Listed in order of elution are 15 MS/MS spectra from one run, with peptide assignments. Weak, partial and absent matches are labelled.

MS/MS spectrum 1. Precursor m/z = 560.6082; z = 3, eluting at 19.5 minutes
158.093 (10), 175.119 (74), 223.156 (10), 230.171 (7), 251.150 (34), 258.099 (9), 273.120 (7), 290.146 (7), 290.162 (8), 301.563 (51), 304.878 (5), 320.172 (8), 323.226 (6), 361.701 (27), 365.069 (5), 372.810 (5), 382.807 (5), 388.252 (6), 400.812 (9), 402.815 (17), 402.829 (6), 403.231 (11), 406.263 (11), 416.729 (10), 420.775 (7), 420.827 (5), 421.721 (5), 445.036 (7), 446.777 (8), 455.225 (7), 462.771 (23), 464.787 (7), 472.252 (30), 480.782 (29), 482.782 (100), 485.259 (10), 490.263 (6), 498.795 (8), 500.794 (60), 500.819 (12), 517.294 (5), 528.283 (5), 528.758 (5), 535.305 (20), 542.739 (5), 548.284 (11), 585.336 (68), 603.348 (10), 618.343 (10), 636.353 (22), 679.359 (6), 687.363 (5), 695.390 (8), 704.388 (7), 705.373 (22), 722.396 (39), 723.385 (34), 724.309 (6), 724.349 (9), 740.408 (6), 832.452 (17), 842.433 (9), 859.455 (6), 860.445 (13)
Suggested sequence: (tmtpro)-TETSHHLS(ph)LDR (prob. 0.99)
Modifications: a TMTpro tag on the N-terminus and phosphorylation on S8
Share of listed intensity explained: 49%
Backbone bonds with an ion: 8 of 10
Neutral mass: 1678.803 Da
Stretches of unproven order: H6-S8
Annotated peaks: y1-NH3 (158.093), y1 (175.119), internal HL-CO (223.156), internal HL (251.150), y2-NH3 (273.120), y2 (290.146), y6-H3PO4 2+ (361.701), y3 (403.231), b1 (406.263), b5-H2O 2+ (421.721), y4-H3PO4 (472.252), b2-H2O (517.294), b2 (535.305), y5-H3PO4 (585.336), b3-H2O (618.343), b3 (636.353), a4 (695.390), b4-H2O (705.373), y6-H3PO4 (722.396), b4 (723.385), a5 (832.452), b5-H2O (842.433), y7-H3PO4 (859.455), b5 (860.445)

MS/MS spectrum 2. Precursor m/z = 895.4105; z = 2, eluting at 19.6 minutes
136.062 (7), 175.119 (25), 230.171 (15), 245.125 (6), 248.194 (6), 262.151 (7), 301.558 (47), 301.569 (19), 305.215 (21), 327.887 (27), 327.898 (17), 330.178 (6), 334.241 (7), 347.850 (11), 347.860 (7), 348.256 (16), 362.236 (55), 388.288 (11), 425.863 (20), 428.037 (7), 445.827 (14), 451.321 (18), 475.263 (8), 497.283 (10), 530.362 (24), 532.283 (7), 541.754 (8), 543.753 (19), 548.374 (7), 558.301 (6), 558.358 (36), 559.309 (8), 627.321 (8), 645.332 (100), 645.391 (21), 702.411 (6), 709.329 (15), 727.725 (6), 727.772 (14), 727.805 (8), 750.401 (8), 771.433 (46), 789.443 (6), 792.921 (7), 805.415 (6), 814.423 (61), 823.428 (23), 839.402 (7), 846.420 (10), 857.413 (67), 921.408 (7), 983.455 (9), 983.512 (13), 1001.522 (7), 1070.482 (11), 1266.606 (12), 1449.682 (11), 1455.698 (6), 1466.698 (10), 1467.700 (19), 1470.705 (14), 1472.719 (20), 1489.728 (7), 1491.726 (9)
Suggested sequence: (tmtpro)-GPVSGS(ph)PDSM(ox)NVSR (prob. 0.98)
Modifications: a TMTpro tag on the N-terminus, phosphorylation on S6 and oxidation on M10
Share of listed intensity explained: 45%
Backbone bonds with an ion: 9 of 13
Neutral mass: 1788.806 Da
Stretches of unproven order: P2-V3, P7-D8, S9-M10, N11-V12
Annotated peaks: y1 (175.119), y2-NH3 (245.125), y2 (262.151), cleaved tag (305.215), a1 (334.241), b1 (362.236), y4 (475.263), a3 (530.362), y5-CH4SO (558.301), b3 (558.358), y6-CH4SO (645.332), b4 (645.391), b5 (702.411), y6 (709.329), b6-H3PO4 (771.433), precursor-H3PO4 2+ (846.420), y8-CH4SO (857.413), y8 (921.408), b8-H3PO4 (983.512)

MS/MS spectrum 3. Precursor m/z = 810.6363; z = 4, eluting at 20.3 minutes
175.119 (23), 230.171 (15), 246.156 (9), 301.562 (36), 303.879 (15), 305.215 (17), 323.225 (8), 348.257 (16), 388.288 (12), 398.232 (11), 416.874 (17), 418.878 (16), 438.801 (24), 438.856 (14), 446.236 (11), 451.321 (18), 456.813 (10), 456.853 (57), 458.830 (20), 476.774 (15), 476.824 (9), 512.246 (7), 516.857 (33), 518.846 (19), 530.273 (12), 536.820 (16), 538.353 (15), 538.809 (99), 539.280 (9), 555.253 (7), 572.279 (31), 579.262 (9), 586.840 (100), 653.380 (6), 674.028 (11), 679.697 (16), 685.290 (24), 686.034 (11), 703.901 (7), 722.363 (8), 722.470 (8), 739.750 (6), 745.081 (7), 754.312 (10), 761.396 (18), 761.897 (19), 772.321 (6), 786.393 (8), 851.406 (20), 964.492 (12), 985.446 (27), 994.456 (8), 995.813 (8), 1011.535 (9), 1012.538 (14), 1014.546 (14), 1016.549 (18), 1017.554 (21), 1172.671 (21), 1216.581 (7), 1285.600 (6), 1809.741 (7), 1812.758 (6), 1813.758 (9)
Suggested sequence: (tmtpro)-GGSSEELHDS(ph)PRDNSDPAK(tmtpro)PGNER (prob. 0.80); else (tmtpro)-GGSSEELHDSPRDNS(ph)DPAK(tmtpro)PGNER (prob. 0.05)
The fragments leave the site open.
Neutral mass: 3238.516 Da
Annotated peaks, assuming the first: y1 (175.119), cleaved tag (305.215), y5-NH3 (555.253), y5 (572.279), y8 2+ (586.840), internal PRDNSD (685.290), b5 (722.363), b6 (851.406), b7 (964.492), b16-H3PO4 2+ (985.446), y8 (1172.671), b9 (1216.581), b10-H3PO4 (1285.600)

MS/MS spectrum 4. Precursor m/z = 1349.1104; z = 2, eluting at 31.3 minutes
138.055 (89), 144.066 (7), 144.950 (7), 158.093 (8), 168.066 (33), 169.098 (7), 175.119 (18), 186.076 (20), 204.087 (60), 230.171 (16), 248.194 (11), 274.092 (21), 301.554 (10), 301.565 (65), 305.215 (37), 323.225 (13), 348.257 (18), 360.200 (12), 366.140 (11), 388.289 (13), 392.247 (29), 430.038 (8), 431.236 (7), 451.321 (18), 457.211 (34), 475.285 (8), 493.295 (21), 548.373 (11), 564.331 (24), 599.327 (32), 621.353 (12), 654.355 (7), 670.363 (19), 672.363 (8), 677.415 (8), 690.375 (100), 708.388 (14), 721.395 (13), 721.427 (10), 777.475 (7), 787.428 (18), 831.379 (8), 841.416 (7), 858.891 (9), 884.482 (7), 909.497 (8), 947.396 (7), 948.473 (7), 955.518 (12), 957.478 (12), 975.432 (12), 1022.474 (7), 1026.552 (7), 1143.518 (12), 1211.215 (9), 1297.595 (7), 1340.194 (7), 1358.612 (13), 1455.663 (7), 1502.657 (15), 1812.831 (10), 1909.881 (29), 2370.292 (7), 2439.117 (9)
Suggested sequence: [+304.2071]-STAGS[+79.9663]PPAAAGSGTGPAGSC[+58.0055]APAAGAGR (prob. 0.90)
Neutral mass: 2696.206 Da
Annotated peaks: y1-NH3 (158.093), y1 (175.119), cleaved tag (305.215), y4 (360.200), b1 (392.247), y5 (431.236), b2-H2O (475.285), b2 (493.295), b3 (564.331), y7 (599.327), b4 (621.353), y8 (670.363), b5-H3PO4 (690.375), b6-H3PO4 (787.428), y9 (831.379), b7-H3PO4 (884.482), b8-H3PO4 (955.518), y11 (975.432), b9-H3PO4 (1026.552), y13 (1143.518), y16 (1358.612), y18 (1502.657), y22 (1812.831), y23 (1909.881)

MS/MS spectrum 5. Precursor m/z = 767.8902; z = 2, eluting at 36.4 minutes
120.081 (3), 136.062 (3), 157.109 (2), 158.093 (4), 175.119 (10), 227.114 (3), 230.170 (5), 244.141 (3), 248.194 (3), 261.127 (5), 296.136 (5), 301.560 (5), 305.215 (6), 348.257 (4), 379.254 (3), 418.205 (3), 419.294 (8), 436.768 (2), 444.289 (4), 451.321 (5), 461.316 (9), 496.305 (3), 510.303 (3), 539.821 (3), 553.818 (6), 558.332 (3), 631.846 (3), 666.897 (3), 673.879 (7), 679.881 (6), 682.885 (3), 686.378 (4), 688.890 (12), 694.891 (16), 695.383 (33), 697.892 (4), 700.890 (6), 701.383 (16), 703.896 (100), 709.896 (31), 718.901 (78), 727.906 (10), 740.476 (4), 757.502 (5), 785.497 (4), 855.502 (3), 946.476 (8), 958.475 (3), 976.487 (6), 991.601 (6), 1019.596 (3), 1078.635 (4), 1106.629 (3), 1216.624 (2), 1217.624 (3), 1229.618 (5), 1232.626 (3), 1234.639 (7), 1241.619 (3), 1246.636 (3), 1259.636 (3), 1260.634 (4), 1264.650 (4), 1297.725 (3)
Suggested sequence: (tmtpro)-RGGPISFSSS(ph)R (prob. 0.90); else (tmtpro)-RGGPISFSS(ph)SR (prob. 0.10)
The fragments leave the site open.
Modifications: a TMTpro tag on the N-terminus and phosphorylation on S10
Share of listed intensity explained: 32%
Backbone bonds with an ion: 6 of 10
Neutral mass: 1533.766 Da
Stretches of unproven order: G2-I5, S9-S10
Annotated peaks, assuming the first: F immonium (120.081), y1-H2O (157.109), y1-NH3 (158.093), y1 (175.119), y2-H3PO4 (244.141), cleaved tag (305.215), y4-H3PO4 (418.205), b6 2+ (436.768), b1 (461.316), b7 2+ (510.303), b8 2+ (553.818), b3-NH3 (558.332), b10-H3PO4 2+ (631.846), precursor-H3PO4 2+ (718.901), a5 (757.502), b5 (785.497), b6-NH3 (855.502), y10-H3PO4 (976.487), a7 (991.601), b7 (1019.596), a8 (1078.635), b8 (1106.629)

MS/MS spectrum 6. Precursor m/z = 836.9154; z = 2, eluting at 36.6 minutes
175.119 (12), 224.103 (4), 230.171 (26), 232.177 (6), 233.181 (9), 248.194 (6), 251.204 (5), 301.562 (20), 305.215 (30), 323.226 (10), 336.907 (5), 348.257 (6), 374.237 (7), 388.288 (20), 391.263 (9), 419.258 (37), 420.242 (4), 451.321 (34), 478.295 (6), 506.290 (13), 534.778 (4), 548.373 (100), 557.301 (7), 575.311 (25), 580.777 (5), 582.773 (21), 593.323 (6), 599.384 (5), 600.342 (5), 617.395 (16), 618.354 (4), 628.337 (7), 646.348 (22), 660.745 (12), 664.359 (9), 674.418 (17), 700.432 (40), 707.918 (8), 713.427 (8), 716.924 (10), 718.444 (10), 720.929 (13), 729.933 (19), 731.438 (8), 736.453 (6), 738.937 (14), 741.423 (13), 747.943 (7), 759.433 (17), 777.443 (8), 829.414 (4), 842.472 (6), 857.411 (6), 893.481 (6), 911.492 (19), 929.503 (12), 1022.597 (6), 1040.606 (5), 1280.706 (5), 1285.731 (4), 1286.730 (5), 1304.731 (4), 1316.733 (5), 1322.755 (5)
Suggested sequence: (tmtpro)-NSS(ph)AITS(ph)PK(tmtpro) (prob. 0.80); else (tmtpro)-NSSAIT(ph)S(ph)PK(tmtpro) (prob. 0.15)
The fragments leave the site open.
Neutral mass: 1671.816 Da
Annotated peaks, assuming the first: cleaved tag (305.215), a1 (391.263), b1 (419.258), y1 (451.321), a2 (478.295), b2 (506.290), y2 (548.373), b3-H3PO4 (575.311), y3-H3PO4 (617.395), b4-H3PO4 (646.348), y4-H3PO4 (718.444), b5-H3PO4 (759.433), a5 (829.414), b5 (857.411), y5-H2O (911.492), y5 (929.503)

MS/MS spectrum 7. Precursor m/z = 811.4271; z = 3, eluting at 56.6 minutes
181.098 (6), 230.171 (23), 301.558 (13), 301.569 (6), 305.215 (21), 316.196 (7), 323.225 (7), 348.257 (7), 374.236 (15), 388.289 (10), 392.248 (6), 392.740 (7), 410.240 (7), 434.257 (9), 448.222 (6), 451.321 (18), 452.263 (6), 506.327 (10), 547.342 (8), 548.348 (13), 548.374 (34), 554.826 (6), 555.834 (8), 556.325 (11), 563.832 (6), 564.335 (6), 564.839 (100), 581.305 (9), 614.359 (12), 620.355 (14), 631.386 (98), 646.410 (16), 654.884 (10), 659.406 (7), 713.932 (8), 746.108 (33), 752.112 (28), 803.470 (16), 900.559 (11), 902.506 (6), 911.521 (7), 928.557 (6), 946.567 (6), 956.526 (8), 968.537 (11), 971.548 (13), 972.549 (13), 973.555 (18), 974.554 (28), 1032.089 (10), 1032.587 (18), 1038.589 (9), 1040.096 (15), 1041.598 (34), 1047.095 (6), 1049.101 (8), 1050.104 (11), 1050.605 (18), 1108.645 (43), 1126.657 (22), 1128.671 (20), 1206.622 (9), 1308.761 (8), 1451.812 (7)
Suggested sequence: (tmtpro)-SRT(ph)PSLPT(ph)PPTREPK(tmtpro) (prob. 0.85); else (tmtpro)-SRT(ph)PSLPTPPT(ph)REPK(tmtpro) (prob. 0.10)
The fragments leave the site open.
Modifications: a TMTpro tag on the N-terminus, phosphorylation on T3, phosphorylation on T8 and a TMTpro tag on K15
Share of listed intensity explained: 42%
Backbone bonds with an ion: 5 of 14
Neutral mass: 2431.259 Da
Stretches of unproven order: T3-T8, P9-E13
Annotated peaks, assuming the first: cleaved tag (305.215), b3-H3PO4 2+ (316.196), b1 (392.248), b5-H2O 2+ (448.222), y1 (451.321), internal PPTR (452.263), b2 (548.348), y2 (548.374), y7-H2O 2+ (555.834), y7-NH3 2+ (556.325), y7 2+ (564.839), internal PPTRE (581.305), b3-H3PO4 (631.386), y9-H3PO4 2+ (654.884), y3-H2O (659.406), y12-H3PO4 2+ (803.470), b6-H3PO4 (928.557), y7 (1128.671), b8-H3PO4 (1206.622), y9-H3PO4 (1308.761)

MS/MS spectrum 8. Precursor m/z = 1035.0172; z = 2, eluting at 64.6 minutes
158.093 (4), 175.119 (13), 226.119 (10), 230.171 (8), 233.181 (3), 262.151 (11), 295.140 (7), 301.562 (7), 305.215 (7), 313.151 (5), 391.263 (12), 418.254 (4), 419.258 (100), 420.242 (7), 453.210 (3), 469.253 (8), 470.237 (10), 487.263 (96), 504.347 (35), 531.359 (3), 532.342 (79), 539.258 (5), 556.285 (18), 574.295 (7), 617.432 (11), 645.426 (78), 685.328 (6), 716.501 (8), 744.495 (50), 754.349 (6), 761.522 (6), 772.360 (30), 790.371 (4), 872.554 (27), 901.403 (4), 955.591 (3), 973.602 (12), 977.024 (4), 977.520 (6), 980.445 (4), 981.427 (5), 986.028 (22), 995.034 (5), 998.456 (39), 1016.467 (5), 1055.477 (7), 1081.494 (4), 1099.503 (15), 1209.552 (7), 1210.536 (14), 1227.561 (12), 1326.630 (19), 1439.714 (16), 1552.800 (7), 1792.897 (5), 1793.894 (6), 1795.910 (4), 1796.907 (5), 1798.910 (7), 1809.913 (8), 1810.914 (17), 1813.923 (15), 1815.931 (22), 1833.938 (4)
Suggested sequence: (tmtpro)-NILVQTPESES(ph)PQSR (prob. 0.90); else (tmtpro)-NILVQTPES(ph)ESPQSR (prob. 0.10)
The fragments leave the site open.
Modifications: a TMTpro tag on the N-terminus and phosphorylation on S11
Share of listed intensity explained: 78%
Backbone bonds with an ion: 9 of 14
Neutral mass: 2068.020 Da
Stretches of unproven order: P7-S11, P12-Q13
Annotated peaks, assuming the first: y1-NH3 (158.093), y1 (175.119), internal PQ (226.119), y2 (262.151), internal PQS-H2O (295.140), cleaved tag (305.215), internal PQS (313.151), a1 (391.263), b1 (419.258), y4-H2O (469.253), y4-NH3 (470.237), y4 (487.263), a2 (504.347), b2 (532.342), y5-H3PO4 (556.285), a3 (617.432), b3 (645.426), y6-H3PO4 (685.328), a4 (716.501), b4 (744.495), y7-H3PO4 (772.360), b5 (872.554), y8-H3PO4 (901.403), b6-H2O (955.591), b6 (973.602), precursor-H3PO4 2+ (986.028), y9-H3PO4 (998.456), y10-H3PO4 (1099.503), y11-H3PO4 (1227.561), y12-H3PO4 (1326.630), y13-H3PO4 (1439.714), y14-H3PO4 (1552.800)

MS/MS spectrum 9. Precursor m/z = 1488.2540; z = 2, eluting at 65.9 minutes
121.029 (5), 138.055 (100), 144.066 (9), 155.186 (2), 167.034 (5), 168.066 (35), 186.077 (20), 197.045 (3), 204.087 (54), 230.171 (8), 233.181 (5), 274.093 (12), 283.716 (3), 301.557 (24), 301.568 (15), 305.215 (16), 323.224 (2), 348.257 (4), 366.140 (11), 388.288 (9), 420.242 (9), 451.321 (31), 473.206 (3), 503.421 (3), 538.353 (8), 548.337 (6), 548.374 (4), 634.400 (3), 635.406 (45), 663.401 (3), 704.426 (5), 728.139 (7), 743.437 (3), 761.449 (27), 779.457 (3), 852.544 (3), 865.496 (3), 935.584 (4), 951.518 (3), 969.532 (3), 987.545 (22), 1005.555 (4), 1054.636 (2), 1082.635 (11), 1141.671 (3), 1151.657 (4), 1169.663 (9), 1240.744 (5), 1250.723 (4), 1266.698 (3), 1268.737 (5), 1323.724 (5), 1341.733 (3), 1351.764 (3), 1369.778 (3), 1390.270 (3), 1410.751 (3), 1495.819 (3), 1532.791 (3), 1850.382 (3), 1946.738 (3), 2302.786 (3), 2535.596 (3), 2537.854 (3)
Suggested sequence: (tmtpro)-DK(tmtpro)TESVTS(ph)GPLSPEGS(ph)PSK(tmtpro) (prob. 0.55); else (tmtpro)-DK(tmtpro)TESVTS(ph)GPLS(ph)PEGSPSK(tmtpro) (prob. 0.35)
The fragments leave the site open.
Neutral mass: 2974.493 Da
Annotated peaks, assuming the first: cleaved tag (305.215), b1 (420.242), y1 (451.321), y2 (538.353), y3 (635.406), internal K(tmtpro)TE (663.401), y4-H3PO4 (704.426), y5-H3PO4 (761.449), b2 (852.544), b3-H2O (935.584), y7-H3PO4 (987.545), a4 (1054.636), b4 (1082.635), a5 (1141.671), b5-H2O (1151.657), b5 (1169.663), a6 (1240.744), b6-H2O (1250.723), b6 (1268.737), y11-H3PO4 (1341.733), b7-H2O (1351.764), b7 (1369.778), b9-H3PO4 (1495.819)

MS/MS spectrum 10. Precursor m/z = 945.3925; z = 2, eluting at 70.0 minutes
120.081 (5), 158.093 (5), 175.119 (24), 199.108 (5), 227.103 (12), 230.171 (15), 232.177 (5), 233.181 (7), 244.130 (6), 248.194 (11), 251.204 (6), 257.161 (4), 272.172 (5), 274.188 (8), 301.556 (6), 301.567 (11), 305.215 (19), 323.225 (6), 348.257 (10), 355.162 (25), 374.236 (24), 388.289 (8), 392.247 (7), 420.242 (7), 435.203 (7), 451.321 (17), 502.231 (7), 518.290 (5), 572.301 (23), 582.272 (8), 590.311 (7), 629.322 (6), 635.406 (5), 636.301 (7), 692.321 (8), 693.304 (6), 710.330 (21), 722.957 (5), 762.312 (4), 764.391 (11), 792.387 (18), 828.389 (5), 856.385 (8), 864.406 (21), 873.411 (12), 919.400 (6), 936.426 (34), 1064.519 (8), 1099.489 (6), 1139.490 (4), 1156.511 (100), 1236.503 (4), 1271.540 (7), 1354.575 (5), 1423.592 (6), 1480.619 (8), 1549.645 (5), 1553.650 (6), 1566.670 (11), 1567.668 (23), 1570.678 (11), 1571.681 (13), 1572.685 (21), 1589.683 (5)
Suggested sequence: [+304.2071]-S[+79.9663]M[+15.9949]DGYPEQFC[+58.0055]VR (prob. 0.90)
Neutral mass: 1888.770 Da
Annotated peaks: F immonium (120.081), y1-NH3 (158.093), y1 (175.119), y2-NH3 (257.161), y2 (274.188), cleaved tag (305.215), internal PEQ (355.162), y3 (435.203), internal PEQF (502.231), y4 (582.272), b3-H3PO4 (636.301), y5-NH3 (693.304), y5 (710.330), internal PEQFC[+58.0055]V (762.312), b5-H3PO4 (856.385), y7-NH3 (919.400), y7 (936.426), y8 (1099.489), y9-NH3 (1139.490), y9 (1156.511), y10 (1271.540), y11-CH4SO (1354.575)

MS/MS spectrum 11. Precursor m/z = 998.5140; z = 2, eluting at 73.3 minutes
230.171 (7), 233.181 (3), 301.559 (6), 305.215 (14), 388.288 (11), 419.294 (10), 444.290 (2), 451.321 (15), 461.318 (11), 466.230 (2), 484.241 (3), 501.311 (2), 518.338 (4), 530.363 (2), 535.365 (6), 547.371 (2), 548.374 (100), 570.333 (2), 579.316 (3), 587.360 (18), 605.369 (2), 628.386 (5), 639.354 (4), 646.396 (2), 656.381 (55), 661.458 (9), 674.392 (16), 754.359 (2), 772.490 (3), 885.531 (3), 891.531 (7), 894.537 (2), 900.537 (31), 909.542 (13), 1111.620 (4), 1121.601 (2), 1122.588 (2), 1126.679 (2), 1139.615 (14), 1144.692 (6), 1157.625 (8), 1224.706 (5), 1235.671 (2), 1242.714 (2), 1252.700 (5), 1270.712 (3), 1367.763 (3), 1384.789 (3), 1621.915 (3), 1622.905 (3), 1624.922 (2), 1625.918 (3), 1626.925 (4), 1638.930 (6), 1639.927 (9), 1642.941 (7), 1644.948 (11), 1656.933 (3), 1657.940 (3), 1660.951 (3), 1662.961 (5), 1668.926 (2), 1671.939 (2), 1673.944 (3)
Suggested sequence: (tmtpro)-RGSS(ph)PGS(ph)LEIPK(tmtpro) (prob. 0.85); else (tmtpro)-RGS(ph)S(ph)PGSLEIPK(tmtpro) (prob. 0.10)
The fragments leave the site open.
Modifications: a TMTpro tag on the N-terminus, phosphorylation on S4, phosphorylation on S7 and a TMTpro tag on K12
Share of listed intensity explained: 40%
Backbone bonds with an ion: 6 of 11
Neutral mass: 1995.013 Da
Stretches of unproven order: S4-E9
Annotated peaks, assuming the first: cleaved tag (305.215), y1 (451.321), b1 (461.318), b2-NH3 (501.311), b2 (518.338), y2-H2O (530.363), y2 (548.374), b3-H2O (587.360), b3 (605.369), y3 (661.458), b4-H3PO4 (674.392), b4-H2O (754.359), y4-H2O (772.490), y8-H3PO4 (1126.679)

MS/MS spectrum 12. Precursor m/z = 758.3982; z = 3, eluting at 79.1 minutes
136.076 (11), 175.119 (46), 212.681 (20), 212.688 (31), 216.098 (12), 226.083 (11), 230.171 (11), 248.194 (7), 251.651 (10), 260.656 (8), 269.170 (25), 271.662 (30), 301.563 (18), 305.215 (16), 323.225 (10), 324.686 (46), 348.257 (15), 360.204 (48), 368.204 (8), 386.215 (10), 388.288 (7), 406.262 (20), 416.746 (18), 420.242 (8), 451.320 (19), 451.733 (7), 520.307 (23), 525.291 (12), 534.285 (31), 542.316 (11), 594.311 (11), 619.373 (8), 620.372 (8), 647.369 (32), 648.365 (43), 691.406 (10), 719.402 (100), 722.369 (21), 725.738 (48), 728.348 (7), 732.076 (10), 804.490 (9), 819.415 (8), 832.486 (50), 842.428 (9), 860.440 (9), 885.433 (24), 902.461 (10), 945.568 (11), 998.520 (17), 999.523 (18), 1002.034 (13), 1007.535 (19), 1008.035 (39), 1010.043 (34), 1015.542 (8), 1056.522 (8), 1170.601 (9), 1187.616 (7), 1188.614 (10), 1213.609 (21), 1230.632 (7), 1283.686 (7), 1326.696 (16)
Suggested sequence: (tmtpro)-TNQAILSQLYQS(ph)PNRR (prob. 0.99)
Modifications: a TMTpro tag on the N-terminus and phosphorylation on S12
Share of listed intensity explained: 40%
Backbone bonds with an ion: 8 of 15
Neutral mass: 2272.173 Da
Stretches of unproven order: S7-S12, P13-R15
Annotated peaks: Y immonium (136.076), y1 (175.119), y4 2+ (271.662), cleaved tag (305.215), internal PNR (368.204), b1 (406.262), y7-H3PO4 2+ (451.733), b2 (520.307), y4-NH3 (525.291), y4 (542.316), a3 (620.372), b3 (648.365), a4 (691.406), b4 (719.402), precursor-H3PO4 3+ (725.738), a5 (804.490), b5 (832.486), y7-H3PO4 (902.461), b6 (945.568), y8-H3PO4 (1015.542), y10-H3PO4 (1230.632)

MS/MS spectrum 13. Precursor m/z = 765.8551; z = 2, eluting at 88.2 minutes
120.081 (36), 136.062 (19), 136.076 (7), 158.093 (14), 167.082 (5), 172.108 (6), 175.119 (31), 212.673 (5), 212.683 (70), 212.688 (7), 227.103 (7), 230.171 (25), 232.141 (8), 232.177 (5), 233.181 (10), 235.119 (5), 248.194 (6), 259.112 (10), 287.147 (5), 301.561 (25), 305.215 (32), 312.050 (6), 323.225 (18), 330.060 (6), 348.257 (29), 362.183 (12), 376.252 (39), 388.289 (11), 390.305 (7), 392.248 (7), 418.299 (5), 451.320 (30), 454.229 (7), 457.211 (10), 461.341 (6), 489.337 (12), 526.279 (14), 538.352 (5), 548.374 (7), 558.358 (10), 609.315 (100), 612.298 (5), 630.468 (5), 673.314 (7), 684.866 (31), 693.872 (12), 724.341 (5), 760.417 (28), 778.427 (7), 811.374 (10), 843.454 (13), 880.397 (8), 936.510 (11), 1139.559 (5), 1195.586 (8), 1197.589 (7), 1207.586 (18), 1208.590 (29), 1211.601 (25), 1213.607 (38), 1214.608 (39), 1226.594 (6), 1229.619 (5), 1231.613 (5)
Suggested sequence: (tmtpro)-AIS(ph)SDM(ox)FFGR (prob. 0.75); else (tmtpro)-AISS(ph)DM(ox)FFGR (prob. 0.25)
The fragments leave the site open.
Neutral mass: 1529.696 Da
Annotated peaks, assuming the first: F immonium (120.081), y1-NH3 (158.093), y1 (175.119), y2 (232.141), cleaved tag (305.215), a1 (348.257), y3-NH3 (362.183), b1 (376.252), a2 (461.341), b2 (489.337), y4 (526.279), b3-H3PO4 (558.358), y5-CH4SO (609.315), y5 (673.314), y6-CH4SO (724.341), b5-H3PO4 (760.417), y7-CH4SO (811.374)

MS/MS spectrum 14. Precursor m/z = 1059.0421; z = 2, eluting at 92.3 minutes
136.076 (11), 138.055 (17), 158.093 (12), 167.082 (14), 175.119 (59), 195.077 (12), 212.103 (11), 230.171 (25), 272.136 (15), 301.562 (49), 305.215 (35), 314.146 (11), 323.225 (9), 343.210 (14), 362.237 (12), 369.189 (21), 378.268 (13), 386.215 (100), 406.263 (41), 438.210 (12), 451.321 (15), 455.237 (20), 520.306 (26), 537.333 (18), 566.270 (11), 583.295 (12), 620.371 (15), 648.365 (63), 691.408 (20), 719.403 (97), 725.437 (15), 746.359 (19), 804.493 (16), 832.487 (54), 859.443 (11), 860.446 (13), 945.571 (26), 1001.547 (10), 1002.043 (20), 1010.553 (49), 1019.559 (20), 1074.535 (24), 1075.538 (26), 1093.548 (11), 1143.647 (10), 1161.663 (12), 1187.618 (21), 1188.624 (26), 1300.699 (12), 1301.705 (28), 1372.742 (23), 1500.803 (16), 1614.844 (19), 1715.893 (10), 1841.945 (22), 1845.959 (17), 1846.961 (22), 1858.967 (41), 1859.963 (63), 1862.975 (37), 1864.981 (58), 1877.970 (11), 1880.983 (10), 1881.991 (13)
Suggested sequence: (tmtpro)-TNQAILSQLYQS(ph)PNR (prob. 0.99)
Modifications: a TMTpro tag on the N-terminus and phosphorylation on S12
Share of listed intensity explained: 52%
Backbone bonds with an ion: 8 of 14
Neutral mass: 2116.070 Da
Stretches of unproven order: S7-S12, P13-N14
Annotated peaks: Y immonium (136.076), y1-NH3 (158.093), y1 (175.119), internal PN (212.103), y2-NH3 (272.136), cleaved tag (305.215), internal NQA (314.146), y3-NH3 (369.189), a1 (378.268), y3 (386.215), b1 (406.263), y4-H3PO4 (455.237), b2 (520.306), y5-H3PO4 (583.295), a3 (620.371), b3 (648.365), a4 (691.408), b4 (719.403), y6-H3PO4 (746.359), a5 (804.493), b5 (832.487), y7-H3PO4 (859.443), b6 (945.571), y9-H3PO4 (1074.535), y9-H3PO4 13C (1075.538), y10-H3PO4 (1187.618), y10-H3PO4 13C (1188.624), y11-H3PO4 (1300.699)

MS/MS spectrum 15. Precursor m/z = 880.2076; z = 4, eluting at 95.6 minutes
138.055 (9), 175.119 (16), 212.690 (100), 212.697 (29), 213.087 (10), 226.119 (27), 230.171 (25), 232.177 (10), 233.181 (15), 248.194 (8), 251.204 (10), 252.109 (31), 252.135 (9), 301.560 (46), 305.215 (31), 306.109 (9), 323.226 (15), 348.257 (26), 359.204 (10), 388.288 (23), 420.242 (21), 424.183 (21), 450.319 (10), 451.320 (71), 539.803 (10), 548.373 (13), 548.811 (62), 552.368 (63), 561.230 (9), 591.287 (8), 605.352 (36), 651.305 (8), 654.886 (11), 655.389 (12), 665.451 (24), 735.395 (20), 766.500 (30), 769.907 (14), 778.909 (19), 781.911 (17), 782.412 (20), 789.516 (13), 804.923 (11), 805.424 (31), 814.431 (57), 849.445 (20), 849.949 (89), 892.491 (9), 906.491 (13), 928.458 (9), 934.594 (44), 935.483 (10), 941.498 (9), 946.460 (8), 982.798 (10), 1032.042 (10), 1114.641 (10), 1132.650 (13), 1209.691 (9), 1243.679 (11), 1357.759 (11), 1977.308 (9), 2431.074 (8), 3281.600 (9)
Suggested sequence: [+304.2071]-DK[+304.2071]EDLVC[+58.0055]SAALHNPQES[+79.9663]PATLTK[+304.2071] (prob. 0.90)
Neutral mass: 3516.801 Da
Annotated peaks: internal PQ (226.119), internal HN (252.109), cleaved tag (305.215), b1 (420.242), y1 (451.320), b4-H2O 2+ (539.803), b4 2+ (548.811), y2 (552.368), b5 2+ (605.352), b6 2+ (654.886), b6 2+ 13C (655.389), y3 (665.451), b7 2+ (735.395), y4 (766.500), b8-H2O 2+ (769.907), b8 2+ (778.909), b9-H2O 2+ (805.424), b9 2+ (814.431), b10 2+ (849.949), b11 2+ (906.491), y6 (934.594), b13 2+ (1032.042), y8-H3PO4 (1132.650), b5 (1209.691), y10-H3PO4 (1357.759)

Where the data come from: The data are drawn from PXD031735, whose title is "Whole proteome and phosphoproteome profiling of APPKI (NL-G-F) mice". The sample was sourced from Mus musculus. The sample: material: brain. The proteins were cleaved with trypsin. Fragment spectra were generated by HCD and measured on Q Exactive HF.